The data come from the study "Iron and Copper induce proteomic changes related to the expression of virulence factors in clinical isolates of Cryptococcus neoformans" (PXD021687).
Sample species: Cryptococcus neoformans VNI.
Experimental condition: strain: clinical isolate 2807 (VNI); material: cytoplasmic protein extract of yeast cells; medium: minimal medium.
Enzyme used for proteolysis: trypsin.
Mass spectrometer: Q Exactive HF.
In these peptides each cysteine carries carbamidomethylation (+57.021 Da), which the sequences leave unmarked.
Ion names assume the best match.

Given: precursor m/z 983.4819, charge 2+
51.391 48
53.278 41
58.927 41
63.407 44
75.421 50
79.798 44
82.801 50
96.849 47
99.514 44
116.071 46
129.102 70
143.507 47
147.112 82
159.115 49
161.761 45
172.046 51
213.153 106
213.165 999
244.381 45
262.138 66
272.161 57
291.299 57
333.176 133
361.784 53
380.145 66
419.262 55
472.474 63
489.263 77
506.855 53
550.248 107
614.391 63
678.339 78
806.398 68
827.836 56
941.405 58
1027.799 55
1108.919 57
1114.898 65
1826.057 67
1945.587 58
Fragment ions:
- 147.112: y1 +K
- 262.138: y2 +D
- 333.176: y3 +A
- 489.263: y5 +GV
- 272.161: b3 +VAT
- 550.248: b5 +YD
- 678.339: b6 +K
- 806.398: b7 +Q
- 129.102: y1-H2O
Putative IDs: {"VATYDKQPEMSVQGVADK": "90%"}
Modifications: none; Formula: C84H136N22O30S; Error: -1.1 ppm; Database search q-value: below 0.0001; Taxon: Cryptococcus neoformans